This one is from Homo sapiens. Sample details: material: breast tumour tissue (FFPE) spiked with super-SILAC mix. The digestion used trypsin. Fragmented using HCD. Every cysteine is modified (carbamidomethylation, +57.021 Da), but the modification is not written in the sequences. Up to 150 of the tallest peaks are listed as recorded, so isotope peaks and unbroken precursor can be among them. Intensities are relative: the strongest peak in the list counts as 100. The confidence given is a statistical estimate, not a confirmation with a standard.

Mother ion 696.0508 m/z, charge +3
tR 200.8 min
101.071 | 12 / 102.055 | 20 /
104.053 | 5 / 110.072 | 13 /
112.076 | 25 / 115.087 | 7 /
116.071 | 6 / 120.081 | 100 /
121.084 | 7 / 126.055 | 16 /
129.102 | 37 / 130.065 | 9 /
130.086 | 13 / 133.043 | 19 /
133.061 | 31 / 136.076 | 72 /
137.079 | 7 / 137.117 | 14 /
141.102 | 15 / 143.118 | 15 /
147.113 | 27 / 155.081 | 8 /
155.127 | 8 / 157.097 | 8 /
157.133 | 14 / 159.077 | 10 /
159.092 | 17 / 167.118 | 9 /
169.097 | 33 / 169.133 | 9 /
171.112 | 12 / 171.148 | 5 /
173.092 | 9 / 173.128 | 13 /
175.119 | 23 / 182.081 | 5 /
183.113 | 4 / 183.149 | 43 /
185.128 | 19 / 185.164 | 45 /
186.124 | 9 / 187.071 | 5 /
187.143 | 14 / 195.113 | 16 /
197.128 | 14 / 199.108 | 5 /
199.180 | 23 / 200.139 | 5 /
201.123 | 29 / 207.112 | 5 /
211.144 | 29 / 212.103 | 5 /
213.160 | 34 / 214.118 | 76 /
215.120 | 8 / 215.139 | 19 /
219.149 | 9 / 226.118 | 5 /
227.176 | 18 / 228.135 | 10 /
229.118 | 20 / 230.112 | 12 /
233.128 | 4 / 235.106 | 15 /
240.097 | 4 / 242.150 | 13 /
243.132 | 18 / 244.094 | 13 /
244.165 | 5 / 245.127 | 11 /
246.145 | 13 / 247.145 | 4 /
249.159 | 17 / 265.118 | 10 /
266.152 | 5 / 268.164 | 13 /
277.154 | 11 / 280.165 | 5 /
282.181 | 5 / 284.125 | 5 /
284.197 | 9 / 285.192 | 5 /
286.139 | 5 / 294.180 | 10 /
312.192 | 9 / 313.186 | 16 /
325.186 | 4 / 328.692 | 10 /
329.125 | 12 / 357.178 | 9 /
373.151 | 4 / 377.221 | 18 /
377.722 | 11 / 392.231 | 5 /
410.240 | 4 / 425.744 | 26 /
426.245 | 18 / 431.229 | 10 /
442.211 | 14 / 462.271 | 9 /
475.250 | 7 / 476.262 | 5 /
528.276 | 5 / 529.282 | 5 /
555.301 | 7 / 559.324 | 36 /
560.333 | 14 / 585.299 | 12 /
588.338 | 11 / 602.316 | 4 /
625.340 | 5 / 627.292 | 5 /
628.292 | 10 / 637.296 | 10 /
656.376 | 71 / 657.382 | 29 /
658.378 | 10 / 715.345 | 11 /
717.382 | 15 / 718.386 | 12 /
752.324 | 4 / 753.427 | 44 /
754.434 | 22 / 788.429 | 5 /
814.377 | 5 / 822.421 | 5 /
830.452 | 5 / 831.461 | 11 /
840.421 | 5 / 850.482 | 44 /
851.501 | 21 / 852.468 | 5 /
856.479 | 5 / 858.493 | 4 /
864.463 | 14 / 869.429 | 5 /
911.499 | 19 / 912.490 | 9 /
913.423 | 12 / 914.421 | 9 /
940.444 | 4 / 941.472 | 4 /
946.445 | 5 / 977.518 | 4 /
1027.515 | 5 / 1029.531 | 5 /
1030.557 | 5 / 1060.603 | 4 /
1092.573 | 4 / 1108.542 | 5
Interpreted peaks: 147.113 y1+ +K; 294.180 y2+ +F; 183.113 y3++ +A; 462.271 y4+ +P; 559.324 y5+ +P; 280.165 y5++; 656.376 y6+ +P; 328.692 y6++; 753.427 y7+ +P; 377.221 y7++; 850.482 y8+ +P; 425.744 y8++; 213.160 b2+ +LV; 284.197 b3+ +A; 585.299 b5+ +WD; 913.423 b8+ +PAC; 129.102 y1-H2O+; 130.086 y1-NH3+; 277.154 y2-NH3+; 185.164 a2+; 266.152 internal PPA; 284.125 internal DPA; 329.125 internal PAC; 373.151 internal AWD; 442.211 internal PACL; 120.081 immonium F; 133.043 immonium C(cam); 159.092 immonium W; 121.084 immonium F 13C; 377.722 y7++ 13C; 426.245 y8++ 13C; 657.382 y6+ 13C; 754.434 y7+ 13C; 914.421 b8+ 13C
Shortlist:
- LVAWDPACLPLPPPPPAFK	99%
Mods: only the fixed ones
Chemical formula: C102H152N22O23S
Calculated mass: 2085.1121 Da
Precursor mass error: +8.8 ppm
Explained intensity: 36%
Organism: Homo sapiens
Observed mass: 2085.131 Da